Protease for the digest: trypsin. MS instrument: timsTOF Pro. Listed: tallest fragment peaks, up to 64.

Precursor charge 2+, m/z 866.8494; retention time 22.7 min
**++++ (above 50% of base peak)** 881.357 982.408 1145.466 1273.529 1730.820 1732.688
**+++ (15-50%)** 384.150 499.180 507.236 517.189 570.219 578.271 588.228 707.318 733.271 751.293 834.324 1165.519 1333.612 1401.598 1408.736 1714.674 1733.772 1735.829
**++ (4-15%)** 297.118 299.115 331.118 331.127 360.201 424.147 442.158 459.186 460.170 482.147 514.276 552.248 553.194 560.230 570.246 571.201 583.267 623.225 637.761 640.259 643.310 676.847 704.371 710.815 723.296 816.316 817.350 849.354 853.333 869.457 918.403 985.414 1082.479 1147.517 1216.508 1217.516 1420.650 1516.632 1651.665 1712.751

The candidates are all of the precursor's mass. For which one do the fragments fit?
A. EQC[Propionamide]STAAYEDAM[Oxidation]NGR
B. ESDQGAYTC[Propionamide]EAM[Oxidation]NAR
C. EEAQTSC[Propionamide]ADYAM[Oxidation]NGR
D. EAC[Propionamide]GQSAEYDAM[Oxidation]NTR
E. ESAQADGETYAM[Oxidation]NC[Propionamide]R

The answer is ESDQGAYTC[Propionamide]EAM[Oxidation]NAR, option B. Matched b and y ions by option: 0 for A, 15 for B, 0 for C, 1 for D and 2 for E.

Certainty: 99%
Ion assignments: 331.127 internal SDQ | 360.201 y3 | 442.158 b4-H2O | 460.170 b4 | 499.180 b5-H2O | 507.236 y4 | 514.276 y5-CH4SO | 517.189 b5 | 560.230 a6 | 570.219 b6-H2O | 571.201 b6-NH3 | 578.271 y5 | 588.228 b6 | 707.318 y6 | 723.296 a7 | 733.271 b7-H2O | 751.293 b7 | 834.324 b8-H2O | 881.357 y7 | 982.408 y8 | 1145.466 y9 | 1216.508 y10 | 1217.516 y10 M+1 | 1273.529 y11 | 1401.598 y12 | 1516.632 y13 | 1732.688 prec